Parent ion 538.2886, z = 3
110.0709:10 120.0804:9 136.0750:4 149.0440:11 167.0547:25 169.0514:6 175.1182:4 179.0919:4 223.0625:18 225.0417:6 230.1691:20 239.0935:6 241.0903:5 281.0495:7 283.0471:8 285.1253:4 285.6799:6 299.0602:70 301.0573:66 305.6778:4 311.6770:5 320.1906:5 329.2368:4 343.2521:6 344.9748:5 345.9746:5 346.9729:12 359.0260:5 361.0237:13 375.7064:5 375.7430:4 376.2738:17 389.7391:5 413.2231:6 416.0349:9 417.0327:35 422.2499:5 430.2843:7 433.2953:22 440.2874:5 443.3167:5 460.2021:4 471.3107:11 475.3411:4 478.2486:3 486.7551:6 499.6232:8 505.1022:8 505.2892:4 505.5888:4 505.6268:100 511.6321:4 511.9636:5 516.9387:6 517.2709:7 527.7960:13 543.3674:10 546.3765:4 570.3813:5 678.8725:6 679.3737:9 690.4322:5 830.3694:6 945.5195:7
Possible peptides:
1) (tmt)-LSIFGES(ph)HGK(tmt) | almost certain
Explained intensity: 33%
Bond coverage: 7 of 9
Protein: Chorismate synthase (aroC, Q97KM1)
Location: 11-20
Organism: Clostridium acetobutylicum
Order not shown by the fragments: G5-S7
Annotation: 505.63 parent-H3PO4 3+; 433.30 y2; 230.17 intact tag; 376.27 y1; 543.37 b3; 110.07 Imm-H; 120.08 Imm-F; 945.52 b7-H3PO4; 430.28 b2; 486.76 y7-H3PO4 2+; 285.68 y3 2+; 413.22 y6-H3PO4 2+; 343.25 b1; 320.19 y4-H3PO4 2+; 690.43 b4

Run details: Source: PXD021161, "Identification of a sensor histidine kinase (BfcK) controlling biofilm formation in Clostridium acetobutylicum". The sample material stems from Clostridium acetobutylicum. The sample: medium: P2 fermentation medium. Protease for the digest: trypsin. Acquisition details: instrument Q Exactive, fragmentation HCD.